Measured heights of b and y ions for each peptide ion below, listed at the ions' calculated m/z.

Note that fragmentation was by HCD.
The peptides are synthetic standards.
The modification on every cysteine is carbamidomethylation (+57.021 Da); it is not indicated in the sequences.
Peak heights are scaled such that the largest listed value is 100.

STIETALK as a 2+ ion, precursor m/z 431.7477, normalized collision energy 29
147.113	14	y1
189.087	33	b2
260.197	12	y2
331.234	8	y3
337.708	7	y6^2
388.232	3	y7^2
432.282	29	y4
561.324	63	y5
674.408	100	y6
775.456	7	y7

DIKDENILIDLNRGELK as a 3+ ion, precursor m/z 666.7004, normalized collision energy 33
147.113	22	y1
229.118	14	b2
260.197	21	y2
358.167	20	b6^2
415.248	9	y7^2
471.251	25	b8^2
472.762	5	y8^2
529.304	9	y9^2
585.846	23	y10^2
642.388	19	y11^2
715.326	4	b6
716.405	9	y6
829.489	20	y7
885.491	100	y15^2
941.494	9	b8
944.516	42	y8
1057.600	30	y9
1170.684	24	y10
1283.768	7	y11

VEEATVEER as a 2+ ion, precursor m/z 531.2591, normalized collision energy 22
175.119	2	y1
229.118	86	b2
304.162	5	y2
358.161	20	b3
417.204	7	y7^2
429.198	15	b4
433.204	20	y3
481.725	10	y8^2
530.246	7	b5
532.273	24	y4
629.314	3	b6
633.320	36	y5
704.357	34	y6
833.400	100	y7
962.443	12	y8

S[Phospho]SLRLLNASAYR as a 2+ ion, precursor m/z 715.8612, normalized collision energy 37
175.119	53	y1
338.182	3	y2
409.219	15	y3
496.251	5	y4
532.304	8	y9^2
567.289	29	y5
588.846	9	y10^2
632.362	100	y11^2
681.331	22	y6
794.416	25	y7
907.500	35	y8

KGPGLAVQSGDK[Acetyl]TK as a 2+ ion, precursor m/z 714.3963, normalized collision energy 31
147.113	24	y1
186.124	3	b2
248.160	37	y2
340.198	3	b4
418.266	43	y3
453.282	21	b5
524.319	19	b6
533.293	7	y4
590.314	20	y5
621.838	100	y12^2
623.388	20	b7
641.344	12	b13^2
650.349	41	y13^2
677.346	51	y6
751.446	16	b8
805.405	49	y7
838.478	9	b9
895.500	3	b10
904.473	67	y8
975.511	97	y9
1010.527	37	b11
1088.595	22	y10
1145.616	26	y11
1180.632	28	b12
1242.669	17	y12
1281.680	23	b13
1299.690	55	y13

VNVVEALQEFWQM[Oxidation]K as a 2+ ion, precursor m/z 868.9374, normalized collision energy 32
147.113	9	y1
214.119	100	b2
294.148	16	y2
313.187	57	b3
412.255	5	b4
422.207	10	y3
541.298	5	b5
608.286	12	y4
612.335	4	b6
755.354	7	y5
884.397	10	y6
1125.540	5	y8
1196.577	5	y9
1325.620	9	y10

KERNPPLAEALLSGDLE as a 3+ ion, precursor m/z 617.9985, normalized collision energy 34
148.060	100	y1
258.145	2	b2
261.145	30	y2
418.243	3	b7^2
453.761	6	b8^2
518.283	13	b9^2
528.289	5	b4
553.801	58	b10^2
610.343	68	b11^2
625.342	2	b5
666.885	26	b12^2
710.401	8	b13^2
722.394	2	b6
738.912	3	b14^2
746.393	2	y7
796.426	46	b15^2
797.925	3	y15^2
835.478	3	b7
852.968	4	b16^2
906.516	3	b8
1035.558	3	b9
1106.595	4	b10
1219.679	4	b11

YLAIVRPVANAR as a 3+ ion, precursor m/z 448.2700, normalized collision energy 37
175.119	16	y1
246.156	2	y2
277.155	11	b2
314.182	5	y6^2
348.192	2	b3
360.199	1	y3
392.233	3	y7^2
431.236	4	y4
441.767	10	y8^2
498.309	16	y9^2
530.305	3	y5
533.828	100	y10^2
590.370	26	y11^2
627.357	44	y6

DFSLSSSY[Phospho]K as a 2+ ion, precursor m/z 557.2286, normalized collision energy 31
147.113	13	y1
263.103	39	b2
350.135	22	b3
390.142	15	y2
463.219	2	b4
477.174	19	y3
564.207	35	y4
651.239	100	y5
764.323	33	y6
851.355	87	y7